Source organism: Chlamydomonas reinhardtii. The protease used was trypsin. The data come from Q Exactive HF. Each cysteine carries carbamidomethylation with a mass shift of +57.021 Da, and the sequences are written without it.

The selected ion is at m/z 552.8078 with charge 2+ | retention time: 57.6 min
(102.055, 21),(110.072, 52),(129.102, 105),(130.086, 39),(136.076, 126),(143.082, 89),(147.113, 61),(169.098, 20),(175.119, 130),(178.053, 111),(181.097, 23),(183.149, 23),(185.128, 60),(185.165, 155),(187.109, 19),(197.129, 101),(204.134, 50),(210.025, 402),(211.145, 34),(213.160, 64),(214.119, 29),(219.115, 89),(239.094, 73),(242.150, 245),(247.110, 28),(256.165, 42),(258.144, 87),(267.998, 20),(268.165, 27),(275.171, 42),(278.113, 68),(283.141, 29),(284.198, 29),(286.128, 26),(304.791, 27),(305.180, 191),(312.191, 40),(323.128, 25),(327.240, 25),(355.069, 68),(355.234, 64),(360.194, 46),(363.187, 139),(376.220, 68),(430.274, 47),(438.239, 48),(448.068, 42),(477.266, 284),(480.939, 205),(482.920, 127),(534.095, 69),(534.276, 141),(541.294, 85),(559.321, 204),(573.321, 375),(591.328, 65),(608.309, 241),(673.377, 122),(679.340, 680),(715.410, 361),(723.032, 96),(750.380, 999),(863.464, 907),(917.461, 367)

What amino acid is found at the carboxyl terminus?
Lysine [K].

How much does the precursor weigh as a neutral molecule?
1103.601 Da, the result of (m/z minus 1.00728) times 2.

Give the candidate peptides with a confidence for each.
AAVLAAMTATGK - high, 99%

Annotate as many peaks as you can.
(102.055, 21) [none],(110.072, 52) [none],(129.102, 105) [y1-H2O],(130.086, 39) [y1-NH3],(136.076, 126) [none],(143.082, 89) [b2],(147.113, 61) [y1],(169.098, 20) [none],(175.119, 130) [none],(178.053, 111) [none],(181.097, 23) [none],(183.149, 23) [none],(185.128, 60) [internal LA],(185.165, 155) [internal VL-CO],(187.109, 19) [y2-NH3],(197.129, 101) [none],(204.134, 50) [y2],(210.025, 402) [none],(211.145, 34) [none],(213.160, 64) [internal VL],(214.119, 29) [none],(219.115, 89) [none],(239.094, 73) [none],(242.150, 245) [b3],(247.110, 28) [none],(256.165, 42) [internal LAA],(258.144, 87) [none],(267.998, 20) [none],(268.165, 27) [none],(275.171, 42) [none],(278.113, 68) [none],(283.141, 29) [none],(284.198, 29) [internal AVL],(286.128, 26) [none],(304.791, 27) [none],(305.180, 191) [y3],(312.191, 40) [none],(323.128, 25) [none],(327.240, 25) [a4],(355.069, 68) [none],(355.234, 64) [b4],(360.194, 46) [none],(363.187, 139) [none],(376.220, 68) [y4],(430.274, 47) [none],(438.239, 48) [none],(448.068, 42) [none],(477.266, 284) [y5],(480.939, 205) [none],(482.920, 127) [none],(534.095, 69) [none],(534.276, 141) [none],(541.294, 85) [none],(559.321, 204) [none],(573.321, 375) [none],(591.328, 65) [none],(608.309, 241) [y6],(673.377, 122) [none],(679.340, 680) [y7],(715.410, 361) [none],(723.032, 96) [none],(750.380, 999) [y8],(863.464, 907) [y9],(917.461, 367) [none]

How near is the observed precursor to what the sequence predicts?
Theoretical m/z 552.8077; mass error +0.2 ppm.

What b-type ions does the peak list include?
b2, b3 and b4.

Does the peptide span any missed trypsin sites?
No, none.

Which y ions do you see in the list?
y1, y2, y3, y4, y5, y6, y7, y8 and y9.